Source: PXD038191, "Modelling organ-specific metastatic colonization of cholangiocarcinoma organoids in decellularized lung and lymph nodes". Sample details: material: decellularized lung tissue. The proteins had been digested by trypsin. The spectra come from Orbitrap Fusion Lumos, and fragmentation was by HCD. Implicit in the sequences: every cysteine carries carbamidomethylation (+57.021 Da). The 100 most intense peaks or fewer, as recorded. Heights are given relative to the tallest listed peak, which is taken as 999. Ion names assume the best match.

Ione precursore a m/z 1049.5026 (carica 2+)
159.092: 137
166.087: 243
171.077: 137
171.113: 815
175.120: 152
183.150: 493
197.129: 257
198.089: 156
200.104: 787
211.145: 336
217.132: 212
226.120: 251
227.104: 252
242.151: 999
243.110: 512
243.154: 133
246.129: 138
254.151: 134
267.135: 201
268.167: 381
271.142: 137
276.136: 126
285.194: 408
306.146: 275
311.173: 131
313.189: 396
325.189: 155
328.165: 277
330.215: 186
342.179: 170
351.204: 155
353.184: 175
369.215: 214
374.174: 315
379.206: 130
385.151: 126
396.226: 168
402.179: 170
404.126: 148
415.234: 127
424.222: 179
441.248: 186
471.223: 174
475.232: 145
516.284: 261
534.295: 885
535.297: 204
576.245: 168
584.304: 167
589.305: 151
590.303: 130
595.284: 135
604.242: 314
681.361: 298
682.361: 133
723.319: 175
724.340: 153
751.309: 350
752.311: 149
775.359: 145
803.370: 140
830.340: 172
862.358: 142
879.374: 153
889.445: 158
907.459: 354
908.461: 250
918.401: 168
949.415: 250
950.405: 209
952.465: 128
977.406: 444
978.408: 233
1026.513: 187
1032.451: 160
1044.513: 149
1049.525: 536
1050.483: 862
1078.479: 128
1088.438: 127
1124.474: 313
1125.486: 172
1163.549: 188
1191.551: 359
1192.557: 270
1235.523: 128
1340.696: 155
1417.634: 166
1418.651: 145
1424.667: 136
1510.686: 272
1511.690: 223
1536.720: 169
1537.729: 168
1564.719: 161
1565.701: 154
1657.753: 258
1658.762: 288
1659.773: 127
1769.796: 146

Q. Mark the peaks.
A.
y1: 166.087
y2: 267.135
y5: 534.295
y6: 681.361
y8: 907.459
y9: 1044.513
y13: 1510.686
y14: 1657.753
b2: 171.113
b3: 242.151
b4: 313.189
b5: 441.248
b11: 1191.551
b13: 1417.634
b14: 1564.719
y3-H2O: 306.146
y5-H2O: 516.284
y8-H2O: 889.445
y9-H2O: 1026.513
y10-H2O^2: 595.284
b5-NH3: 424.222
a4: 285.194
a11: 1163.549
a14: 1536.720
internal-GAA: 200.104
internal-PLG: 268.167
internal-AAQ: 271.142
internal-GAAQ: 328.165
internal-PLGT: 369.215
internal-PEF: 374.174
internal-TYH: 402.179
internal-FPLG: 415.234
internal-PEFP: 471.223
b3+i: 243.154
y5+i: 535.297
y6+i: 682.361
y8+i: 908.461
b11+i: 1192.557
y13+i: 1511.690
a14+i: 1537.729
y14+i: 1658.762
y14+2i: 1659.773

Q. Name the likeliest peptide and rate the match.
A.
1) IGAAQFSDTYHPEFPLGTF (0.99)

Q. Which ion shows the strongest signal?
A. It is b3 at m/z 242.151: the first 3 residues (IGA), charge 1+.

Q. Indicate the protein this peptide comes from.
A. Collagen alpha-6(VI) chain (COL6A6, A6NMZ7), residues 1039 to 1057.